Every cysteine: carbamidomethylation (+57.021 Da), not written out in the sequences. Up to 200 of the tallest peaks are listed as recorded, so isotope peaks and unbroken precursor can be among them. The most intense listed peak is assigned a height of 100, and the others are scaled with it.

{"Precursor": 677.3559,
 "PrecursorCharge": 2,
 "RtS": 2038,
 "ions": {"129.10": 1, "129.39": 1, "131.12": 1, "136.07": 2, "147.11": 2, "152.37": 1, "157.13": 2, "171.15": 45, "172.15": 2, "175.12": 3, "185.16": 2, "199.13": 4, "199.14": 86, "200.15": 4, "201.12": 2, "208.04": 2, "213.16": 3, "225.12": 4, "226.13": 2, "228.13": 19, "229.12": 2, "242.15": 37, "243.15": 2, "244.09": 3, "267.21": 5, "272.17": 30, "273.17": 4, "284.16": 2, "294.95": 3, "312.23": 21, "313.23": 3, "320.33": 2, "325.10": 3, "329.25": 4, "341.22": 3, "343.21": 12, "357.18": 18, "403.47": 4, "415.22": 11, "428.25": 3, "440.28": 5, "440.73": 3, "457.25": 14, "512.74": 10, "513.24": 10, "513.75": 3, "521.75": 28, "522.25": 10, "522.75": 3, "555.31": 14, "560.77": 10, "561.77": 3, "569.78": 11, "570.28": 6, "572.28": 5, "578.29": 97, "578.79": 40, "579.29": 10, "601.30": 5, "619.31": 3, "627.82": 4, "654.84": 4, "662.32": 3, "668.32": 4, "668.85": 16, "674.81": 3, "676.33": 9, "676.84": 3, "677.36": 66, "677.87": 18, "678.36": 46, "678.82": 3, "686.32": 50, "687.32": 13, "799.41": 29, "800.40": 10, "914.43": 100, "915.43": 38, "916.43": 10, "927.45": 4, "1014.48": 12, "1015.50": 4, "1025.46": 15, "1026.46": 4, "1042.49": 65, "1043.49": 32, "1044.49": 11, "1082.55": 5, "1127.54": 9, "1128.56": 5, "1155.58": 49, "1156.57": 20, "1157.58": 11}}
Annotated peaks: 175.12 y1 +R; 272.17 y2 +P; 343.21 y3 +A; 457.25 y4 +N; 572.28 y5 +D; 686.32 y6 +N; 799.41 y7 +I; 914.43 y8 +D; 1042.49 y9 +Q; 521.75 y9++; 1155.58 y10 +I; 578.29 y10++; 627.82 y11++ +V; 199.14 b2 +VV; 312.23 b3 +I; 440.28 b4 +Q; 555.31 b5 +D; 1082.55 b10; 668.32 y6-H2O; 1025.46 y9-NH3; 512.74 y9-H2O++; 513.24 y9-NH3++; 569.78 y10-NH3++; 619.31 y11-NH3++; 171.15 a2; 668.85 precursor-NH3++; 677.36 precursor++; 185.16 internal-VI-CO; 201.12 internal-DI-CO; 213.16 internal-VI; 228.13 internal-IN; 229.12 internal-DI; 242.15 internal-IQ; 244.09 internal-QD; 341.22 internal-VIQ; 357.18 internal-IQD; 172.15 a2 isotope; 200.15 b2 isotope; 243.15 internal-IQ isotope; 273.17 y2 isotope; 313.23 b3 isotope; 578.79 y10++ isotope; 579.29 y10++ 2nd isotope; 687.32 y6 isotope; 915.43 y8 isotope; 916.43 y8 2nd isotope; 1026.46 y9-NH3 isotope; 1043.49 y9 isotope; 1044.49 y9 2nd isotope
Assignment: VVIQDINDNAPR
Estimated confidence: 99%
Mods: none
Mass error: -5.6 ppm
Intensity explained: 80%
Backbone bonds with an ion: 11 of 11
Protein's organism: Homo sapiens
Residues whose order the peaks leave open: none

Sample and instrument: The sample analysed here came from Homo sapiens. Fragmentation method: HCD.